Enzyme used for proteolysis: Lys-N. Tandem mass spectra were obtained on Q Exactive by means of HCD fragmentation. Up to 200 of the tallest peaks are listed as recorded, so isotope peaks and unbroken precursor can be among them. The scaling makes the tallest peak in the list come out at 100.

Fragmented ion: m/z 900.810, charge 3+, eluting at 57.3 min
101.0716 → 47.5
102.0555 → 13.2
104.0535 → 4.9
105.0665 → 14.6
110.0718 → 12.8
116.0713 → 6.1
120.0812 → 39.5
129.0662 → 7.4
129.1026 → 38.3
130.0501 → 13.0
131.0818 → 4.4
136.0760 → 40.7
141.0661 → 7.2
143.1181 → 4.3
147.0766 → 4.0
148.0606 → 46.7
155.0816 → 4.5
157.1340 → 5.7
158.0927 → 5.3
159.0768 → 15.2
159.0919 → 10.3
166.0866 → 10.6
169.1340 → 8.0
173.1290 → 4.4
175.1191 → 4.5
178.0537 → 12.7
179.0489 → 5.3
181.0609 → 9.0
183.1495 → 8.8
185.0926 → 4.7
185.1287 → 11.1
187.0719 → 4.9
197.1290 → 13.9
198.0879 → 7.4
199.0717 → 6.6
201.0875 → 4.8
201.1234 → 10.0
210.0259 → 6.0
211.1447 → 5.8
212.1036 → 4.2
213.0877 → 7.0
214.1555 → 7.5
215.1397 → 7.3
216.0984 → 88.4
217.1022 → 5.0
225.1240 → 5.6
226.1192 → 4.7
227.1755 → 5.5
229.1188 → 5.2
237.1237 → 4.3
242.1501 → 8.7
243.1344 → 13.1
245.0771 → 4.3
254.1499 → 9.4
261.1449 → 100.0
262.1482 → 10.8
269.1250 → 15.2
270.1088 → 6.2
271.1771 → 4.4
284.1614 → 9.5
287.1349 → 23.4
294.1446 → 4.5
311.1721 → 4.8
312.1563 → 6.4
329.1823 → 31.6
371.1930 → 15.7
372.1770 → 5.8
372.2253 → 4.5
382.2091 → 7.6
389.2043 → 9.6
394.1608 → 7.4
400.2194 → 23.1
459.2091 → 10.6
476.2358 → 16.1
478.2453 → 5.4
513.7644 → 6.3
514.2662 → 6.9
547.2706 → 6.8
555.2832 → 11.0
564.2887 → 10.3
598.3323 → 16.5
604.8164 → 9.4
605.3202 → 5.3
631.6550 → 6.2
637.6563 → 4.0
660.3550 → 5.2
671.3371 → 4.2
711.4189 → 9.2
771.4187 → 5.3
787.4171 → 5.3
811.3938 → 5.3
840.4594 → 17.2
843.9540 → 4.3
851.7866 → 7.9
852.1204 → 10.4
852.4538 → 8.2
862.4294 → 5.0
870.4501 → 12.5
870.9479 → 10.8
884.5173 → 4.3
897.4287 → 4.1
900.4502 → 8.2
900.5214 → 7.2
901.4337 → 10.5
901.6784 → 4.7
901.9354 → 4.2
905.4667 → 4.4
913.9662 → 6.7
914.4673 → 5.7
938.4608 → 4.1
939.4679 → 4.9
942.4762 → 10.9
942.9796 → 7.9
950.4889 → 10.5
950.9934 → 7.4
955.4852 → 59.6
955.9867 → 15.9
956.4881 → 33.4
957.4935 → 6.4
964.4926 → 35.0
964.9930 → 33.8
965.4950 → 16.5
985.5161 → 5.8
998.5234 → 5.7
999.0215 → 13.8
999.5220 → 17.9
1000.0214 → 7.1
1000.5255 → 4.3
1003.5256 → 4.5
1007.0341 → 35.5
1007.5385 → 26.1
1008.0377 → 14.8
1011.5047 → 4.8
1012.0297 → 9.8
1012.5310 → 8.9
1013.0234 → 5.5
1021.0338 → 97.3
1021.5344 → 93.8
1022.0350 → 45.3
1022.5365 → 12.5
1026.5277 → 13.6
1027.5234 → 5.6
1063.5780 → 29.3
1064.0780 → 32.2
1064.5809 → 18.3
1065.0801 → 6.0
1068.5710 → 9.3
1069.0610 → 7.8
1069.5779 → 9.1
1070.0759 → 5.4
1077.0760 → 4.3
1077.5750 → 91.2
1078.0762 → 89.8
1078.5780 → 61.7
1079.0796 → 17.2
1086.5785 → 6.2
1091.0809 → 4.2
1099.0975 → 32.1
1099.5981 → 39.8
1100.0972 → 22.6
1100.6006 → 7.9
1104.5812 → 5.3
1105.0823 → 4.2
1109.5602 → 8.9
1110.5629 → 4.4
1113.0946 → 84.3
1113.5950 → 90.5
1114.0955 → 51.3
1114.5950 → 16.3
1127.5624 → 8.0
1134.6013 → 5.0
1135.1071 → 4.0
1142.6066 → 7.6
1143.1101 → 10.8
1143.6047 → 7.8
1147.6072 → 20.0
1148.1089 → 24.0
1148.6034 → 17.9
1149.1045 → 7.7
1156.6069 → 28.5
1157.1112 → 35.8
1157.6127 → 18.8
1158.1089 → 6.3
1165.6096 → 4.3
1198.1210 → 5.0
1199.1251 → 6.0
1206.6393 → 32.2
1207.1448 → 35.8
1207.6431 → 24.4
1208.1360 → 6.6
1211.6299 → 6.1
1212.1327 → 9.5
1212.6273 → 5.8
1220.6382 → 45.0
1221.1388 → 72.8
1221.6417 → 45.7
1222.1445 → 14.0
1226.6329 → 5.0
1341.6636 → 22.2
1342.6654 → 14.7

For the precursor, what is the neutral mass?
Neutral mass: 2699.408 Da; formula: (m/z − 1.00728) × 3.

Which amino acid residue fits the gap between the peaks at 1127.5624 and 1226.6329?
The gap equals 99.0705 and corresponds to valine (V), which has a residue mass of 99.0684.

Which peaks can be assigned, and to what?
101.0716 immonium Q; 102.0555 immonium E; 130.0501 y1-H2O; 131.0818 int(AS-CO); 141.0661 int(AS-H2O); 148.0606 y1; 157.1340 int(LA-CO); 159.0768 int(AS); 173.1290 int(TV-CO); 185.1287 int(LA); 187.0719 int(DA); 197.1290 int(TL-H2O); 198.0879 int(SQ-H2O); 201.0875 int(AE); 201.1234 int(TV); 214.1555 int(LQ-CO); 215.1397 int(TL); 216.0984 int(SQ); 217.1022 int(SQ) iso1; 227.1755 int(LL); 229.1188 int(DL); 242.1501 int(LQ); 243.1344 y2-H2O; 245.0771 int(ED); 261.1449 y2; 262.1482 y2 iso1; 269.1250 int(ASQ-H2O); 287.1349 int(ASQ); 311.1721 int(SQL-H2O); 329.1823 int(SQL); 371.1930 y3-H2O; 372.1770 y3-NH3; 389.2043 y3; 400.2194 int(LASQ); 459.2091 y4-NH3; 476.2358 y4; 478.2453 b8^2+; 513.7644 b9^2+; 514.2662 int(DLER); 547.2706 y5; 555.2832 b10-H2O^2+; 564.2887 b10^2+; 598.3323 b5; 604.8164 b11-H2O^2+; 605.3202 b11-H2O^2+ iso1; 660.3550 y6; 671.3371 b12^2+; 711.4189 b6; 840.4594 b7; 870.4501 b15^2+; 870.9479 b15^2+ iso1; 913.9662 b16^2+; 914.4673 b16^2+ iso1; 938.4608 b8-NH3; 939.4679 b8-NH3 iso1; 955.4852 b8; 956.4881 b8 iso1; 957.4935 b8 iso2; 964.4926 b17^2+; 964.9930 b17^2+ iso1; 965.4950 b17^2+ iso2; 998.5234 a9; 1012.0297 b18-H2O^2+; 1012.5310 b18-H2O^2+ iso1; 1021.0338 b18^2+; 1021.5344 b18^2+ iso1; 1022.0350 b18^2+ iso2; 1022.5365 b18^2+ iso3; 1026.5277 b9; 1027.5234 b9 iso1; 1068.5710 b19-H2O^2+; 1077.5750 b19^2+; 1078.0762 b19^2+ iso1; 1078.5780 b19^2+ iso2; 1079.0796 b19^2+ iso3; 1104.5812 b20-NH3^2+; 1105.0823 b20-NH3^2+ iso1; 1109.5602 b10-H2O; 1110.5629 b10-H2O iso1; 1113.0946 b20^2+; 1113.5950 b20^2+ iso1; 1114.0955 b20^2+ iso2; 1114.5950 b20^2+ iso3; 1127.5624 b10; 1147.6072 b21-H2O^2+; 1148.1089 b21-H2O^2+ iso1; 1148.6034 b21-H2O^2+ iso2; 1149.1045 b21-H2O^2+ iso3; 1156.6069 b21^2+; 1157.1112 b21^2+ iso1; 1157.6127 b21^2+ iso2; 1158.1089 b21^2+ iso3; 1211.6299 b22-H2O^2+; 1212.1327 b22-H2O^2+ iso1; 1212.6273 b22-H2O^2+ iso2; 1220.6382 b22^2+; 1221.1388 b22^2+ iso1; 1221.6417 b22^2+ iso2; 1222.1445 b22^2+ iso3; 1226.6329 b11; 1341.6636 b12; 1342.6654 b12 iso1

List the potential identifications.
RLQAELEDATVDLERSTLLASQLE
Certainty: 99%